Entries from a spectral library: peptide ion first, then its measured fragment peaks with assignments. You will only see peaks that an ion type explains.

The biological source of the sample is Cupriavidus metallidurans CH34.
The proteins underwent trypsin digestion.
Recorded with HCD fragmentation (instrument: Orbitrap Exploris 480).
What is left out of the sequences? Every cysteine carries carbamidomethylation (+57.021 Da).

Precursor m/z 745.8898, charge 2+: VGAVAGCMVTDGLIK
157.097 49% = b2
228.134 100% = b3
260.197 25% = y2
286.138 15% = int DGL
299.171 23% = int GAVA
430.306 30% = y4
646.374 27% = y6
876.481 18% = y8
1036.504 15% = y9
1093.538 42% = y10
1164.575 55% = y11
Confidence in the match: 99%

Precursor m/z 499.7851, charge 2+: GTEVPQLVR
131.081 10% = a2
141.066 31% = b2-H2O
159.076 18% = b2
175.119 21% = y1
270.108 36% = b3-H2O
288.118 14% = b3
306.695 17% = y5^2
325.187 53% = int VPQ
339.203 12% = int PQL
595.356 6% = y5-NH3
612.381 100% = y5
711.450 11% = y6
840.493 9% = y7
Confidence in the match: 98%